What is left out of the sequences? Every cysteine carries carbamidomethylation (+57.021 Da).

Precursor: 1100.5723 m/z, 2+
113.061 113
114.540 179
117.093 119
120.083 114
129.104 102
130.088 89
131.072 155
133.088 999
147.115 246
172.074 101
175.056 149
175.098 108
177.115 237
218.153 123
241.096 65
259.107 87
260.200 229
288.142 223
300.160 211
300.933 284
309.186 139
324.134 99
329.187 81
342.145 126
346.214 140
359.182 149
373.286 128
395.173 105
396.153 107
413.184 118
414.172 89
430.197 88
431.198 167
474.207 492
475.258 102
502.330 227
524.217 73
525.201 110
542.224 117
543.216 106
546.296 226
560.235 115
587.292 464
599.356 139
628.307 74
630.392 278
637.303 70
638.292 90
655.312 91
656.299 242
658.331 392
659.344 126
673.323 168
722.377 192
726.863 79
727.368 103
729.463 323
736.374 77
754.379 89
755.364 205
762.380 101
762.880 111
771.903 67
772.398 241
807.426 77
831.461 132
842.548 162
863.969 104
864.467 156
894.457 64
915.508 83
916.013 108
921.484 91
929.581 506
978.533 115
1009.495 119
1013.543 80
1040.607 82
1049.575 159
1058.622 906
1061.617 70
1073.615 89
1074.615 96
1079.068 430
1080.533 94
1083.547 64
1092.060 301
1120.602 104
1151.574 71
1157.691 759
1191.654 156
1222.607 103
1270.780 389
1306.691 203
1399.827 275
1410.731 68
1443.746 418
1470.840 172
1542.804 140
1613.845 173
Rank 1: (+43.01)-MLADIAVHDAAAFTALAEQAK [probable]
Formula: C96H154N26O31S
Calculated monoisotopic mass: 2199.0994 Da
Share of listed intensity explained: 39%
Bonds covered: 18 of 20
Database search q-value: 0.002
Measured neutral mass: 2199.130 Da
Order not fixed by the main ion series: T14-L16
Identified fragments: 120.083 -> imm. F, 129.104 -> y1-H2O, 130.088 -> y1-NH3, 147.115 -> y1, 175.056 -> b1, 218.153 -> y2, 288.142 -> b2, 300.160 -> int LAD, 324.134 -> int HDA, 329.187 -> y3-NH3, 346.214 -> y3, 359.182 -> b3, 395.173 -> int HDAA, 474.207 -> b4, 475.258 -> y4, 546.296 -> y5, 587.292 -> b5, 658.331 -> b6, 722.377 -> y14++, 726.863 -> b14-H2O++, 727.368 -> b14-H2O++ 13C, 762.380 -> b15-H2O++, 762.880 -> b15-H2O++ 13C, 771.903 -> y15++, 807.426 -> y16++, 831.461 -> y8, 863.969 -> y17++, 864.467 -> y17++ 13C, 894.457 -> b8, 921.484 -> y18++, 978.533 -> y9, 1009.495 -> b9, 1013.543 -> y20++, 1049.575 -> y10, 1080.533 -> b10, 1092.060 -> prec-NH3++, 1120.602 -> y11, 1151.574 -> b11, 1191.654 -> y12, 1222.607 -> b12, 1306.691 -> y13, 1443.746 -> y14, 1542.804 -> y15, 1613.845 -> y16

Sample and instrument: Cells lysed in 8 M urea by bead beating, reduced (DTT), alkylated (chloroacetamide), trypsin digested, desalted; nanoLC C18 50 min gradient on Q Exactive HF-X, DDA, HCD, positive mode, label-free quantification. Experimental condition: material: bacterial cells; medium: meat simulation medium; time: exponential growth phase. Digest: trypsin. The measurements used Q Exactive HF-X as the mass spectrometer and HCD for fragmentation.